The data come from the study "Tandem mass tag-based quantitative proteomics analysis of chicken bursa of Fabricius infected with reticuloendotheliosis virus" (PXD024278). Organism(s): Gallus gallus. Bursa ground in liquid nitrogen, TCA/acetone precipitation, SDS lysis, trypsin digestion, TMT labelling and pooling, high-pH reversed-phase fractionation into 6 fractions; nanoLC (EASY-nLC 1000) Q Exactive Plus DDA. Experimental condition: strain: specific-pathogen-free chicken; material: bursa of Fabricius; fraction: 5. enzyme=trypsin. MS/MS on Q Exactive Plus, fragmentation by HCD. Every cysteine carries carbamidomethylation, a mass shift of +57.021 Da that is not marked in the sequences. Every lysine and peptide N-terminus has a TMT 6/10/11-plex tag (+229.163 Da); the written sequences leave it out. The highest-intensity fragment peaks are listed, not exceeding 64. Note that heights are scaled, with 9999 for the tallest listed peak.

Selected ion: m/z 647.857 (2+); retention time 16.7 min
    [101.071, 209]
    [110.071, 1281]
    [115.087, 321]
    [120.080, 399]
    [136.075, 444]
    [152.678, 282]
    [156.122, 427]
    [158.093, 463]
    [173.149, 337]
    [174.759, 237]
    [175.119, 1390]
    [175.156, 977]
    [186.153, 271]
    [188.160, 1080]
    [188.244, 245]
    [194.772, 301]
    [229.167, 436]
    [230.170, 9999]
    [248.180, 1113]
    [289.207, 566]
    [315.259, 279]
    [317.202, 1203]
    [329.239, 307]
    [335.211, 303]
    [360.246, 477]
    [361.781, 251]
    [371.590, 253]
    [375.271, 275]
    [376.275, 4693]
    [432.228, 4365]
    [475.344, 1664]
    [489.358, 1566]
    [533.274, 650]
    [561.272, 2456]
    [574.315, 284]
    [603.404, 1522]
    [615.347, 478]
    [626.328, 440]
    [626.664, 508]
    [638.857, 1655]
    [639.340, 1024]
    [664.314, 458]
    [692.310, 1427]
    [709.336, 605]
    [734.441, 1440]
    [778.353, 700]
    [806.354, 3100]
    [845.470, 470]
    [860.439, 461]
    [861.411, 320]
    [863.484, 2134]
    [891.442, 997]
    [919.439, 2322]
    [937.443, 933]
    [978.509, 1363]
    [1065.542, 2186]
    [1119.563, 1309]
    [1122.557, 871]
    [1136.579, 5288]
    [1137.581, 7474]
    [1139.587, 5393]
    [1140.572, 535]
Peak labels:
230.170,intact tag
376.275,y1
432.228,b2
806.354,b5
561.272,b3
919.439,b6
863.484,y5
638.857,prec-H2O++
489.358,y2
603.404,y3
734.441,y4
692.310,b4
978.509,y6
317.202,b1
639.340,prec-NH3++
891.442,a6
533.274,a3
289.207,a1
845.470,y5-H2O
664.314,a4
Hits: {"SDEMNLK": "very strong"}
Modified residues: only the fixed ones
Molecular formula: C49[13C]8H97N11[15N]2O18S
Calculated mass: 1293.7004 Da
Cleavages seen: 6 of 6
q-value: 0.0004